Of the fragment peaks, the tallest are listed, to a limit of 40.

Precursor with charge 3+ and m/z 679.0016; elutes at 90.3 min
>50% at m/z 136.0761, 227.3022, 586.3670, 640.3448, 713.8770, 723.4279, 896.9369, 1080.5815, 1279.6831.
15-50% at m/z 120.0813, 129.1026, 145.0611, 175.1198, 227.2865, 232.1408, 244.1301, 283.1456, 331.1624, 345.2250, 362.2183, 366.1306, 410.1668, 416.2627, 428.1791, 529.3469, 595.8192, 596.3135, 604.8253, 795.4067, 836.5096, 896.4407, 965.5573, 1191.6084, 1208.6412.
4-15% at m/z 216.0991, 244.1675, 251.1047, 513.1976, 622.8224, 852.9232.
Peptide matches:
1. SGVSDYFAQDELHGLAIGR - almost certain
PTMs: none | Precursor error: +1.1 ppm | Matched intensity: 83% | Bonds covered: 17 of 18 | Neutral mass: 2033.983 Da | Termini: one end was not made by the enzyme | Order not fixed by the main ion series: S1-G2
Annotation:
- 120.0813: imm(F)
- 136.0761: imm(Y)
- 145.0611: b2
- 175.1198: y1
- 232.1408: y2
- 244.1301: b3
- 331.1624: b4
- 345.2250: y3
- 362.2183: y7++
- 366.1306: internal-SDY
- 416.2627: y4
- 428.1791: b5-H2O
- 513.1976: internal-SDYF
- 529.3469: y5
- 586.3670: y6
- 595.8192: y11-H2O++
- 596.3135: y11-NH3++
- 604.8253: y11++
- 640.3448: y12++
- 713.8770: y13++
- 723.4279: y7
- 795.4067: y14++
- 836.5096: y8
- 852.9232: y15++
- 896.4407: y16++
- 896.9369: y16++ 13C
- 965.5573: y9
- 1080.5815: y10
- 1191.6084: y11-NH3
- 1208.6412: y11
- 1279.6831: y12

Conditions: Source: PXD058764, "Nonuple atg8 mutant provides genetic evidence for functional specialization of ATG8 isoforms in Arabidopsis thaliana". The sample is from Arabidopsis thaliana. Sample details: strain: Col-0; material: seedlings, 7-day-old; extract: streptavidin pull-down of biotinylated proteins, on-bead trypsin digest. The proteins had been digested by trypsin. Instrument used: Orbitrap Exploris 480. Fragmentation used: HCD.